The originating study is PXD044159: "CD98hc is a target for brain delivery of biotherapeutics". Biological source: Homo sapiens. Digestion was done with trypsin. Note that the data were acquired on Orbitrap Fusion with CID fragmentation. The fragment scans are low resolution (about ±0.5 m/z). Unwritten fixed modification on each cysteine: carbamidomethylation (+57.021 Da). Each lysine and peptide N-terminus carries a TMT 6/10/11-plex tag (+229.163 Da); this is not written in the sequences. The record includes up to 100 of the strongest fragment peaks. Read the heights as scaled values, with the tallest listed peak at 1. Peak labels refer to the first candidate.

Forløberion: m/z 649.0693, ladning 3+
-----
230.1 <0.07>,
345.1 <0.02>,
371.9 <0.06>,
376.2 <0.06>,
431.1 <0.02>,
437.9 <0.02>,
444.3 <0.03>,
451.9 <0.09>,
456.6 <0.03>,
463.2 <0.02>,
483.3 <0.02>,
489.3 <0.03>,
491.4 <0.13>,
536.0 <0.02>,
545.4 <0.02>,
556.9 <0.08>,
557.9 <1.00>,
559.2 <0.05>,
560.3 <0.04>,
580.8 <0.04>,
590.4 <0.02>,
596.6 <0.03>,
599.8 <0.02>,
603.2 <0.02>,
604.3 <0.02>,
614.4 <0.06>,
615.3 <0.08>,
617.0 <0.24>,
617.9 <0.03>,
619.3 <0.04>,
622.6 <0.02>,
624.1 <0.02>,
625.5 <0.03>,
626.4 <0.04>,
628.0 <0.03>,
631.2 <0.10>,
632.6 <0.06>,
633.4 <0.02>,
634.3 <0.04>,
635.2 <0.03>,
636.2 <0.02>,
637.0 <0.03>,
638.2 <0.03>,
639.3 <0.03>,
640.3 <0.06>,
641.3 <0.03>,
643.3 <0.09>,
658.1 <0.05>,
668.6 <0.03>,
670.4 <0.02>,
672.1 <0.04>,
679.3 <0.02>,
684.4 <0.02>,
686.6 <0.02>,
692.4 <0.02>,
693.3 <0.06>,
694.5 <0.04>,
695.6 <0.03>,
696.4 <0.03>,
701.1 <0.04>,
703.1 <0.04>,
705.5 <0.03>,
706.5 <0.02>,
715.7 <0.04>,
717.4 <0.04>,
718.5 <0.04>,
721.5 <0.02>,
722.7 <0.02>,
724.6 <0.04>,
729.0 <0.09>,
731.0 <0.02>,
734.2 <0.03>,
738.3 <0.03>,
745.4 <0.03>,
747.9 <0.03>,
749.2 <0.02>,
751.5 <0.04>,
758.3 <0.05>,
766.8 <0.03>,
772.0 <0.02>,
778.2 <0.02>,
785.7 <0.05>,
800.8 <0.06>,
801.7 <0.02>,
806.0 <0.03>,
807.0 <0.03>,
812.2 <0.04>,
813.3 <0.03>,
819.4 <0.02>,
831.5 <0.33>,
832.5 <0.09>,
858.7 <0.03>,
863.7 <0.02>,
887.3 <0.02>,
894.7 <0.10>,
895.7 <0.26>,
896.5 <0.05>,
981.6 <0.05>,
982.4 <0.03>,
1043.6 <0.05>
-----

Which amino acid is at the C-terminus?
Lysine [K].

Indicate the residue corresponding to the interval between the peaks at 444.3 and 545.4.
For a gap of 101.1, the match is threonine (T), with residue mass 101.0.

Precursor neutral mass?
It is 1944.186 Da, since (m/z − 1.00728) × 3 gives that value.

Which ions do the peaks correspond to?
345.1 [b1], 376.2 [y1], 444.3 [b2], 451.9 [b4^2], 489.3 [y2], 491.4 [b5-H2O^2], 545.4 [b3], 557.9 [b6^2], 631.2 [y4], 643.3 [prec-H2O^3], 718.5 [y5], 729.0 [b10^2], 831.5 [y6], 832.5 [y6 13C], 1043.6 [y8]

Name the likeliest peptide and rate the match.
DVTKPDLSAALK
Assignment confidence: near certain, 99%
Alternative assignments: none found

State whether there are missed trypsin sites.
No.